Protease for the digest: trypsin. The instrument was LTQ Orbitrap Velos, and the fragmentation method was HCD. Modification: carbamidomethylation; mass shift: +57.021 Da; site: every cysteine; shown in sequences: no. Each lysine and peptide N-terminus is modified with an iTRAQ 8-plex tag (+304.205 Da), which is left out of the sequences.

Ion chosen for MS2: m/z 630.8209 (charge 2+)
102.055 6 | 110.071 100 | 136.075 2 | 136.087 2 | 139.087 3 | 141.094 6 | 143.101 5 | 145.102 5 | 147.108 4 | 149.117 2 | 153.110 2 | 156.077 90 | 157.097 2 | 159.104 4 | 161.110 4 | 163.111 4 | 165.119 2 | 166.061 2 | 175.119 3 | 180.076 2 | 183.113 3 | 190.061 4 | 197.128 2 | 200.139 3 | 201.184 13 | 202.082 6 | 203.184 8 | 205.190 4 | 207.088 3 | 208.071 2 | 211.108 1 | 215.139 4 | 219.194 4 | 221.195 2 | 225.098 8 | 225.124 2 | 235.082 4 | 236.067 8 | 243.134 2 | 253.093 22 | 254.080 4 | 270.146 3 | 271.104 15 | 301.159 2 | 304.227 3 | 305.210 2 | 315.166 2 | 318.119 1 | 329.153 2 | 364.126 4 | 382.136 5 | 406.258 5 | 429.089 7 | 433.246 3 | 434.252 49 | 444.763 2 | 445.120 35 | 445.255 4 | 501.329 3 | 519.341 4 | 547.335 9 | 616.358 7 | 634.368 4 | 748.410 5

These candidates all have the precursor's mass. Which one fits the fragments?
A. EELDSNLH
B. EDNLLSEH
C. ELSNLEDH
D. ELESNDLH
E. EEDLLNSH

It's C: ELSNLEDH.

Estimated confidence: 0.99
Annotation: 102.055 is Imm-E, 110.071 is Imm-H, 156.077 is y1, 202.082 is int SN, 215.139 is int LE-CO, 225.124 is int LE-H2O, 243.134 is int LE, 253.093 is y2-H2O, 271.104 is y2, 305.210 is cleaved tag, 315.166 is int LSN, 382.136 is y3-H2O, 406.258 is a1, 434.252 is b1, 519.341 is a2, 547.335 is b2, 616.358 is b3-H2O, 634.368 is b3, 748.410 is b4